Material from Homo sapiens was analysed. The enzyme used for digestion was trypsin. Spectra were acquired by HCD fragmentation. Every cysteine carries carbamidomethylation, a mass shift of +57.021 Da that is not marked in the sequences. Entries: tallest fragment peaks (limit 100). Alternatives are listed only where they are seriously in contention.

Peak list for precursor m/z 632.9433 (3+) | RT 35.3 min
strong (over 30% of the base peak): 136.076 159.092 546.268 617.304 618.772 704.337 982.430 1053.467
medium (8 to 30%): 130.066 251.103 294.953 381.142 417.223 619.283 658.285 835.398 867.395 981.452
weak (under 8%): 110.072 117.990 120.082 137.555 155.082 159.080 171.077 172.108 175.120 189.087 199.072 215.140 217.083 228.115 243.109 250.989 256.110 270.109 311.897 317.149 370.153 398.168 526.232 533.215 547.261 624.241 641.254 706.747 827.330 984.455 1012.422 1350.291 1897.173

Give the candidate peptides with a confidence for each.
QASEQNWAN(deam)YSAEQNR - secure, 99%

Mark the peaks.
mz,ion
136.08,Imm-Y
159.09,Imm-W
172.11,a(2)+
175.12,y(1)+
189.09,internal SE-CO
199.07,internal SE-H2O
217.08,internal SE
243.11,internal QN
251.10,internal YS
270.11,b(3)-NH3+
398.17,b(4)-H2O+
417.22,y(3)+
526.23,b(5)-H2O+
546.27,y(4)+
617.30,y(5)+
641.25,b(6)-NH3+
658.29,b(6)+
704.34,y(6)+
827.33,b(7)-NH3+
867.40,y(7)+
982.43,y(8)+
1012.42,b(9)-H2O+
1053.47,y(9)+

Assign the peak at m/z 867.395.
m/z 867.395: y(7)+, the last 7 residues (YSAEQNR), charge 1+.

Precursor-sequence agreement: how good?
The theoretical value, m/z 632.9418, yields a relative error of +2.4 ppm.